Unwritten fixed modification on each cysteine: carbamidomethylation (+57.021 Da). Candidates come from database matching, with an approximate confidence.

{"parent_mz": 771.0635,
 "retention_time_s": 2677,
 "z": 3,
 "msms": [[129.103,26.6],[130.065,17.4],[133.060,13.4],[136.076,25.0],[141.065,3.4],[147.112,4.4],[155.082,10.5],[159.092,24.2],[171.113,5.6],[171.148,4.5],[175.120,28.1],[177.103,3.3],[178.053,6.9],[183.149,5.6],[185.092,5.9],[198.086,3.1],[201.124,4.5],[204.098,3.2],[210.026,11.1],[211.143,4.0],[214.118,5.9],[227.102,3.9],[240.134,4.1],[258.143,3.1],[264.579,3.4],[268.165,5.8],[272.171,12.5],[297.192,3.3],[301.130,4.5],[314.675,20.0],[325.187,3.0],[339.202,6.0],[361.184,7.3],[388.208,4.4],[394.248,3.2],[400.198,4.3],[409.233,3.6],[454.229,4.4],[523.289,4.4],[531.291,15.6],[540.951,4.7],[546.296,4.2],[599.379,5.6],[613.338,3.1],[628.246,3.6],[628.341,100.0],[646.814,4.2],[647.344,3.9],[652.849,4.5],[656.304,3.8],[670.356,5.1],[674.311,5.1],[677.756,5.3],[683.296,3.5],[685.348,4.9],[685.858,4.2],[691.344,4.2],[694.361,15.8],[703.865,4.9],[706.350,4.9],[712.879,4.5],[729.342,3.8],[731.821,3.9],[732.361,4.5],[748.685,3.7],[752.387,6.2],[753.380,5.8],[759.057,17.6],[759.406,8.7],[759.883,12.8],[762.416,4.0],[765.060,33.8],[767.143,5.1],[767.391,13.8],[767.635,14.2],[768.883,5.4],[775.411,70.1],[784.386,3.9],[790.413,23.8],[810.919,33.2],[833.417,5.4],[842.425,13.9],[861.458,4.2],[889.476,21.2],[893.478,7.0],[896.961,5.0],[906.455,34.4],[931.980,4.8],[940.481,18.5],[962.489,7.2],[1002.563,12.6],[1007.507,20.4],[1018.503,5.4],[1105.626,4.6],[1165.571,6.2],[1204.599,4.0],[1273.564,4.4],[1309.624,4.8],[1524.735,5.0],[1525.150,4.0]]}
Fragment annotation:
- 136.076: imm(Y)
- 155.082: int(PG)
- 171.113: int(GI)
- 175.120: y1
- 201.124: int(LS)
- 214.118: int(NV)
- 227.102: b2-NH3
- 268.165: int(PGI)
- 314.675: y6++
- 339.202: b3-H2O
- 361.184: y3
- 388.208: y7++
- 454.229: int(PGIAD)
- 531.291: y5
- 628.341: y6
- 652.849: b13++
- 674.311: b6-NH3
- 691.344: b6
- 694.361: b14-H2O++
- 752.387: y15-H2O++
- 759.883: b15-H2O++
- 762.416: a7
- 765.060: parent-H2O+++
- 768.883: b15++
- 775.411: y7
- 790.413: b7
- 810.919: y16++
- 833.417: b16-H2O++
- 842.425: b16++
- 889.476: b8
- 906.455: y8
- 1002.563: b9
- 1007.507: y9
- 1165.571: y11
- 1309.624: y13
Match: KDLYGNVVLSGGTTMFPGIADR
Certainty: 99%
Modified residues: none
Elemental formula: C102H163N27O32S
Calculated monoisotopic mass: 2310.1678 Da
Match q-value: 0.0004
Observed mass: 2310.169 Da
Stretches of unproven order: K1-N6, S10-G11, G12-T13, G18-I19, A20-D21

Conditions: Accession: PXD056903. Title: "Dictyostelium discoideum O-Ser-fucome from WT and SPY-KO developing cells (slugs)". Sample organism: Dictyostelium discoideum. Sample details: strain: AX3; genotype: wild type; treatment: immunoprecipitation with anti-O-Ser-fucose antibody; extract: anti-FOS immunoprecipitate. Cleaved with trypsin. How were the spectra acquired? On Q Exactive Plus, using HCD.